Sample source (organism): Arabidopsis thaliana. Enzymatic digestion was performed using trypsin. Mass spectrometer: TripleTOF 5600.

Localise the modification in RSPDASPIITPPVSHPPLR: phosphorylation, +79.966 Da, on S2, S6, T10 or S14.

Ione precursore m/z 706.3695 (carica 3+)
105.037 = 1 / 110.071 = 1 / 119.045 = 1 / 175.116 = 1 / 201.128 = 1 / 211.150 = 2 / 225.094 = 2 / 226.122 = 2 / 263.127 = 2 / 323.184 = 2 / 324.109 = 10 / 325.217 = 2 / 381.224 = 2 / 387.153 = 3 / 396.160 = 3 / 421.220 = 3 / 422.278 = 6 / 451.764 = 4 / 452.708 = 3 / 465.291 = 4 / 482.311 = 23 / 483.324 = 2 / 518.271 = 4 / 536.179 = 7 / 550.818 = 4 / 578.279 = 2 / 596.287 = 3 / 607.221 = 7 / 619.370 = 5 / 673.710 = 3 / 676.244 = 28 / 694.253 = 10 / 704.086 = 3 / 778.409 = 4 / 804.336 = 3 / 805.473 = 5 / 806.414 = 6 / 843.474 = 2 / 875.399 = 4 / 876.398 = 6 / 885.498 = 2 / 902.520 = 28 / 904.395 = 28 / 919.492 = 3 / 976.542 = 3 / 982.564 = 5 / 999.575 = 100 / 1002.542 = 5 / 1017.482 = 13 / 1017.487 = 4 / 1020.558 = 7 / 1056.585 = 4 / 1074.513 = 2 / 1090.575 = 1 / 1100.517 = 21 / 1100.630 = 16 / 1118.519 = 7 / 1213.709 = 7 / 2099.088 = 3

Evidence: b2+ at 324.109, b4+ at 536.179 and b5+ at 607.221. Fits S2. Does not fit S6. What is seen for b8+ at 904.395, b9+ at 1017.482 and y10+ at 1100.630 fits S2 and does not fit T10. y8+ at 902.520, b8+ at 904.395 and y9+ at 999.575 can be matched with the modification on S2, but not with it on S14. The modified residue is S2: RS[Phospho]PDASPIITPPVSHPPLR.

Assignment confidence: 99%
Assigned peaks: 110.07 = Imm-H, 175.12 = y1+, 323.18 = b3-H3PO4+, 324.11 = b2+, 387.15 = b7-H2O++, 396.16 = b7++, 421.22 = internal-PVSH, 451.76 = y8++, 452.71 = b8++, 465.29 = y4-NH3+, 482.31 = y4+, 518.27 = internal-PPVSH, 536.18 = b4+, 550.82 = y10++, 596.29 = b6-H3PO4+, 607.22 = b5+, 619.37 = y5+, 673.71 = prec-H3PO4+++, 676.24 = b6-H2O+, 694.25 = b6+, 805.47 = y7+, 806.41 = b8-H3PO4+, 876.40 = a8+, 885.50 = y8-NH3+, 902.52 = y8+, 904.40 = b8+, 919.49 = b9-H3PO4+, 982.56 = y9-NH3+, 999.58 = y9+, 1017.48 = b9+, 1020.56 = b10-H3PO4+, 1100.52 = b10-H2O+, 1100.63 = y10+, 1118.52 = b10+, 1213.71 = y11+